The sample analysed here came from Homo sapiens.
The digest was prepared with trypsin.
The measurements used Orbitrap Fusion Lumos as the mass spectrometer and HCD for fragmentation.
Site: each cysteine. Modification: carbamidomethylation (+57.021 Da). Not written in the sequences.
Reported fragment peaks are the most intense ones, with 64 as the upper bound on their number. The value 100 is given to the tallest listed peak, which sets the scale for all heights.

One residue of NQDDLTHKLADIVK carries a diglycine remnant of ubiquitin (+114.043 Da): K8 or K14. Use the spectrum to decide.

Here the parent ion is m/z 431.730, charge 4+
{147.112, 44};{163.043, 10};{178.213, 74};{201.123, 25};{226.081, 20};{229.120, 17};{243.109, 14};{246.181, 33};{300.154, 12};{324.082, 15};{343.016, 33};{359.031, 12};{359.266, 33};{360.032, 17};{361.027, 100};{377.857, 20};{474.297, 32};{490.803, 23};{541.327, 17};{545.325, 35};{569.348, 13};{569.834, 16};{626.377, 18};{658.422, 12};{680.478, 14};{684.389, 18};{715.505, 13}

The modification is placed on K8, which gives NQDDLTHK(+114.04)LADIVK. What is seen for y1 at 147.112, y2 at 246.181 and y5 at 545.325 fits K8 and does not fit K14.

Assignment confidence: near certain, 99%
Assignments: 147.112 (y1); 226.081 (b2-NH3); 243.109 (b2); 246.181 (y2); 300.154 (internal LAD); 359.266 (y3); 474.297 (y4); 545.325 (y5); 569.834 (y9^2); 626.377 (y10^2); 658.422 (y6)